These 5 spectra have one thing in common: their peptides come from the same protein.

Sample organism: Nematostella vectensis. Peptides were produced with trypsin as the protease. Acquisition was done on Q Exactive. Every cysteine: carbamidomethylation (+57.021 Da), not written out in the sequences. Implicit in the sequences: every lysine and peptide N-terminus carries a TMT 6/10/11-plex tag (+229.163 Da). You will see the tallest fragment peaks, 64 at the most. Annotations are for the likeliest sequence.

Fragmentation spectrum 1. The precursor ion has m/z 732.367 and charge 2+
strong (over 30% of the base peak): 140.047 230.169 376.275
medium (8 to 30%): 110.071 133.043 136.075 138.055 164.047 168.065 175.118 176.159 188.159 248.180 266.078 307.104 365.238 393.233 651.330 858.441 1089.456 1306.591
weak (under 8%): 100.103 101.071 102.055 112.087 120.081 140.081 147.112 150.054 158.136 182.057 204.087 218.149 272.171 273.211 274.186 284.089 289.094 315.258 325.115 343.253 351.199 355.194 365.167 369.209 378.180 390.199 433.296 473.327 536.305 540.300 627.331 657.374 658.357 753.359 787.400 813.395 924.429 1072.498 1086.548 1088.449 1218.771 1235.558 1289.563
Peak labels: immonium F 120.081, immonium C(cam) 133.043, immonium Y 136.075, intact tag 230.169, a1 365.238, y1 376.275, b1 393.233, b2 540.300, b3 627.331, y3 651.330, b5 813.395, y6 924.429, b7 1088.449
Best hit: YFSADCDK (0.95)

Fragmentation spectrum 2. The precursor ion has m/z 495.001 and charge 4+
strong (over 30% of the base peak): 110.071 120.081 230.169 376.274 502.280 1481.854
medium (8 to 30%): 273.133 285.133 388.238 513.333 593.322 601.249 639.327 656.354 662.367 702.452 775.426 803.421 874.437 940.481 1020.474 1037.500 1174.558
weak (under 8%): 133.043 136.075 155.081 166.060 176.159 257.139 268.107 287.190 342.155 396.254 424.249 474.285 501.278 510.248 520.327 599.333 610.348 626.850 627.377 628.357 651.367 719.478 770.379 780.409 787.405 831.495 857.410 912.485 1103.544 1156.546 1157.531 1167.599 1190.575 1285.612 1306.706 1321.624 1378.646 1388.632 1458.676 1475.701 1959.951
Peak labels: immonium H 110.071, immonium F 120.081, immonium C(cam) 133.043, immonium Y 136.075, internal-PG 155.081, intact tag 230.169, internal-FH-CO 257.139, internal-FH 285.133, b1 287.190, internal-GFH 342.155, y1 376.274, b2 388.238, a3 474.285, b3 502.280, y6-H2O 2+ 510.248, y2 513.333, b4 599.333, y3-NH3 610.348, y3 627.377, a5 628.357, b5-NH3 639.327, b5 656.354, y4-NH3 770.379, a6 775.426, y4 787.405, b6 803.421, y5-NH3 857.410, y5 874.437, a7 912.485, b7 940.481, y6-NH3 1020.474, y6 1037.500, b8 1103.544, y7-H2O 1156.546, y7-NH3 1157.531, y7 1174.558, b9 1190.575, y8 1321.624, y9 1378.646, y10-NH3 1458.676, y10 1475.701
Best hit: GTNPGFHYSCNHK (0.99)

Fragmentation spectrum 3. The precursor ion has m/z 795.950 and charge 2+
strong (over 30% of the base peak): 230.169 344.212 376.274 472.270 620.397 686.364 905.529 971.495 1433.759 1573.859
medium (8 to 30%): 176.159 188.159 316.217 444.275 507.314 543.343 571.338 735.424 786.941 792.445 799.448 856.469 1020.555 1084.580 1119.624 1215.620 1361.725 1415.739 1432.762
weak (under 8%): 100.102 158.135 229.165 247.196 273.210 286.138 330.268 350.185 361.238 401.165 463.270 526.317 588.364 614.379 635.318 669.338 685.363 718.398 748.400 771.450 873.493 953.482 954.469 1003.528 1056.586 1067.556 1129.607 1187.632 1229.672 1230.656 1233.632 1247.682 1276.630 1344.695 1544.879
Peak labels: intact tag 230.169, internal-DLG 286.138, a1 316.217, b1 344.212, y1 376.274, internal-DLGD 401.165, a2 444.275, b2 472.270, y2 507.314, a3 543.343, b3 571.338, y3 620.397, b4-NH3 669.338, b4 686.364, y4-NH3 718.398, y4 735.424, a5 771.450, p-H2O 2+ 786.941, y5 792.445, b5 799.448, b6 856.469, y6 905.529, b7-H2O 953.482, b7-NH3 954.469, b7 971.495, y7-NH3 1003.528, y7 1020.555, a8 1056.586, b8-NH3 1067.556, b8 1084.580, y8 1119.624, a9 1187.632, b9 1215.620, y9-H2O 1229.672, y9-NH3 1230.656, y9 1247.682
Best hit: NQVDLGDLMK (0.99)

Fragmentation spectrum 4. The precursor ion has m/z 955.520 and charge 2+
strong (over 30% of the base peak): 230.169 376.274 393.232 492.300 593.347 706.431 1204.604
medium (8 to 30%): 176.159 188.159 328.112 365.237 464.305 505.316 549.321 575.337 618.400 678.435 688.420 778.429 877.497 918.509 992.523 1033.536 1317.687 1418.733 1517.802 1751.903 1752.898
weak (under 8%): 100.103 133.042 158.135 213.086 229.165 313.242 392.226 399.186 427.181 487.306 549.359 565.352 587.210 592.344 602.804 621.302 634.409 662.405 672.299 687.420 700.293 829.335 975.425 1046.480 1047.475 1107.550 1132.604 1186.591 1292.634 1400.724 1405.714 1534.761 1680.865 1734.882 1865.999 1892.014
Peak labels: immonium C(cam) 133.042, internal-PD 213.086, intact tag 230.169, internal-PDD 328.112, a1 365.237, y1 376.274, b1 393.232, internal-PDDV 427.181, a2 464.305, y2-H2O 487.306, b2 492.300, y2 505.316, a3 565.352, b3-H2O 575.337, internal-PDDVC 587.210, b3 593.347, y8 2+ 602.804, y3 618.400, a4 678.435, b4-H2O 688.420, internal-PDDVCL 700.293, b4 706.431, y4 778.429, y5 877.497, b6 918.509, y6 992.523, b7 1033.536, y7 1107.550, b8 1132.604, y8-H2O 1186.591, y8 1204.604, b9 1292.634, y9 1317.687, y10-H2O 1400.724, b10 1405.714, y10 1418.733, y11 1517.802, b11 1534.761
Best hit: YVTLPDDVCLEK (0.99)

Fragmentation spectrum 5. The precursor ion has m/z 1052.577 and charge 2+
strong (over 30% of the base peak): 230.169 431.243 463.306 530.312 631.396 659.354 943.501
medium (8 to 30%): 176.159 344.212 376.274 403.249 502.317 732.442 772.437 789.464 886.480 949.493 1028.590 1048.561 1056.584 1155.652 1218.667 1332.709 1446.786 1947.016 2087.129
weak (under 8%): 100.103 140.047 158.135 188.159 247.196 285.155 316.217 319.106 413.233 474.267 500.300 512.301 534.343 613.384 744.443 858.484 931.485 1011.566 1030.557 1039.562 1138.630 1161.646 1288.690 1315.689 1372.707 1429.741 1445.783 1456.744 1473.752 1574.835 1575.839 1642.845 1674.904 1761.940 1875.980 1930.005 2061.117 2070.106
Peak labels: intact tag 230.169, internal-LNG 285.155, a1 316.217, internal-CGT 319.106, b1 344.212, y1 376.274, a2 403.249, b2-H2O 413.233, b2 431.243, y2 463.306, a3 502.317, b3-H2O 512.301, b3 530.312, y3 534.343, y4-H2O 613.384, y4 631.396, b4 659.354, y5 732.442, a5 744.443, b5 772.437, y6 789.464, a6 858.484, b6 886.480, y7-H2O 931.485, b7 943.501, y7 949.493, a8 1028.590, y8-H2O 1030.557, b8-NH3 1039.562, y8 1048.561, b8 1056.584, b9-NH3 1138.630, b9 1155.652, y9 1161.646, y10 1218.667, b10 1315.689, y11 1332.709, b11 1372.707, y12 1445.783, b12 1473.752, y13 1574.835
Best hit: NSVELNGIVCGTPASK (0.99)

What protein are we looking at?
Laminin subunit beta-1 (NEMVEDRAFT_v1g187372, A7S9X8).